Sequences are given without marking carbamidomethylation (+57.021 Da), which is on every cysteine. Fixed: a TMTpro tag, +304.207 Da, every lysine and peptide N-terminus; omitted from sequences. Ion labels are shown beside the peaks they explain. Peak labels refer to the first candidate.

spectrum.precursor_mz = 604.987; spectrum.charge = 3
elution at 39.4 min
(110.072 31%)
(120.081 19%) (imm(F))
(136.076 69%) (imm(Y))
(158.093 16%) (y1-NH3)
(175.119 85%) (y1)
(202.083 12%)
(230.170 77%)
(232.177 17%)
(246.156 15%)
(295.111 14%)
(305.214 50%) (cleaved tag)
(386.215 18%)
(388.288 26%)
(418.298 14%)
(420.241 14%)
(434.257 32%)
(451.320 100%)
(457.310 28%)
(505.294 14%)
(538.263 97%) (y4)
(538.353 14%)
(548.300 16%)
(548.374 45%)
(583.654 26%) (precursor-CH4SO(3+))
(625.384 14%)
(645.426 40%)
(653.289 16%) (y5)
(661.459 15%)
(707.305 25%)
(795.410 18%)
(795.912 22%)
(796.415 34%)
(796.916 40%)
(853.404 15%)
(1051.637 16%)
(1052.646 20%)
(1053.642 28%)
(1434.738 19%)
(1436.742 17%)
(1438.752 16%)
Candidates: {"KM(ox)FEDAYER": "90%"}
Mods: oxidation on M2
Formula: C68[13C]14H127N15[15N]4O24S
Calculated monoisotopic mass: 1811.9373 Da
Explained intensity: 31%
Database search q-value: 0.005
Measured neutral mass: 1811.939 Da

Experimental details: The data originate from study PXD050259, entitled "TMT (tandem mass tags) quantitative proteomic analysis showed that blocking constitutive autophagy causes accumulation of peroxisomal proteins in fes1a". Sample from Arabidopsis thaliana. Experimental condition: material: seedlings; medium: MS solid medium. Digested with trypsin. Instrument: Q Exactive HF (fragmentation by HCD).